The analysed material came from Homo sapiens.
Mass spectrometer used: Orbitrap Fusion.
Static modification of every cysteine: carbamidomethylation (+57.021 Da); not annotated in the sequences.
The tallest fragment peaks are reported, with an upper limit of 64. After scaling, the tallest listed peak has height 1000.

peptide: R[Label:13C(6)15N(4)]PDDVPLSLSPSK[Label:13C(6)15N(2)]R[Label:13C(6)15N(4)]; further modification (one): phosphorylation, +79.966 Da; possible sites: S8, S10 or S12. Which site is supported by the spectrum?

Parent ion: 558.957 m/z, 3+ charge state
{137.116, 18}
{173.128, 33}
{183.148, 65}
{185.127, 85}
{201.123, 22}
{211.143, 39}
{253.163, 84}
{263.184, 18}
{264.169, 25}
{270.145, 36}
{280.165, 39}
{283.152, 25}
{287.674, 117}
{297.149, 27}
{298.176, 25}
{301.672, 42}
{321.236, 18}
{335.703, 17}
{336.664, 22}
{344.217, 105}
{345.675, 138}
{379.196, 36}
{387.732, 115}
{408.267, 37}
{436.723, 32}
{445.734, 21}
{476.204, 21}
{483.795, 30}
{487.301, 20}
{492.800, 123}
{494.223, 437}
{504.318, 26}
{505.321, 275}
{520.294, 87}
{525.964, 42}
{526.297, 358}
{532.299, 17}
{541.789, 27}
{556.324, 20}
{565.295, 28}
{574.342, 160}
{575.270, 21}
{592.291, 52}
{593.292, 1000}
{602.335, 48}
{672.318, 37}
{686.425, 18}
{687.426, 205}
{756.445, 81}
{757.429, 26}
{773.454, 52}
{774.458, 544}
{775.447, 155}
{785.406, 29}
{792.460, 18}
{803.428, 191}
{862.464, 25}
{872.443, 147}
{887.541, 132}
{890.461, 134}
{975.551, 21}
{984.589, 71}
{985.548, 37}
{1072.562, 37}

ion(s): b8(2+) at 445.734 and b8 at 890.461 | fits: S10 | does not fit: S8. ion(s): y4(2+) at 253.163, y3 at 408.267 and y4 at 505.321 | fits: S10 | does not fit: S12. The modified residue is S10: R[Label:13C(6)15N(4)]PDDVPLSLS[Phospho]PSK[Label:13C(6)15N(2)]R[Label:13C(6)15N(4)].

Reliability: 99%
Matched peaks: 185.127 = y1, 321.236 = y2, 408.267 = y3, 505.321 = y4, 253.163 = y4(2+), 672.318 = y5, 336.664 = y5(2+), 785.406 = y6, 872.443 = y7, 436.723 = y7(2+), 541.789 = y9(2+), 264.169 = b2, 379.196 = b3, 494.223 = b4, 593.292 = b5, 297.149 = b5(2+), 345.675 = b6(2+), 803.428 = b7, 890.461 = b8, 445.734 = b8(2+), 574.342 = y5-H3PO4, 287.674 = y5-H3PO4(2+), 687.426 = y6-H3PO4, 344.217 = y6-H3PO4(2+), 774.458 = y7-H3PO4, 387.732 = y7-H3PO4(2+), 887.541 = y8-H3PO4, 984.589 = y9-H3PO4, 492.800 = y9-H3PO4(2+), 1072.562 = b10-H3PO4, 565.295 = a5, 862.464 = a8, 526.297 = parent-H3PO4(3+), 173.128 = internal LS-CO, 183.148 = internal PL-CO, 201.123 = internal LS, 211.143 = internal PL, 280.165 = internal PLS-H2O, 298.176 = internal PLS